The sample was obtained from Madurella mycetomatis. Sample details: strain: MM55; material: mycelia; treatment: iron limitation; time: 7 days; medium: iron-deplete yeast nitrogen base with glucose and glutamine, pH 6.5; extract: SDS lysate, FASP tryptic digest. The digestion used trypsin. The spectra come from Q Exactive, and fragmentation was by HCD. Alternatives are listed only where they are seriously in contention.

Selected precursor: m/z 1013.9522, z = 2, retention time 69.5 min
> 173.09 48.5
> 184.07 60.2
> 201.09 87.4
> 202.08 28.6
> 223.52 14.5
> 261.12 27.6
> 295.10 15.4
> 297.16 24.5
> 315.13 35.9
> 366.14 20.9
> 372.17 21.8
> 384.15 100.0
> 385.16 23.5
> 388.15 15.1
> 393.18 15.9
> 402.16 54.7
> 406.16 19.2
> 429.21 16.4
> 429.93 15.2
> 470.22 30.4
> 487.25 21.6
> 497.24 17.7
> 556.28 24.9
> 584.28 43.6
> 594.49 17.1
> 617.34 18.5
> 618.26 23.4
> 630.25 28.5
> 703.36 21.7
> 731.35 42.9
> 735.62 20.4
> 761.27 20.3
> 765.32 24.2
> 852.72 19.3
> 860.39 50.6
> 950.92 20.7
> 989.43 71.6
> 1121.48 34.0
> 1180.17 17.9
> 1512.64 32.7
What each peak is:
y3 393.18
y12 1512.64
b2 201.09
b3 315.13
b4 402.16
b4-H2O 384.15
b5-H2O 497.24
a2 173.09
internal-SHF 372.17
internal-PYVSH 584.28
internal-PYVSHF 731.35
Match: AENSIPYVSHFEEMC[Carbamidomethyl]TL
Est. probability: 0.80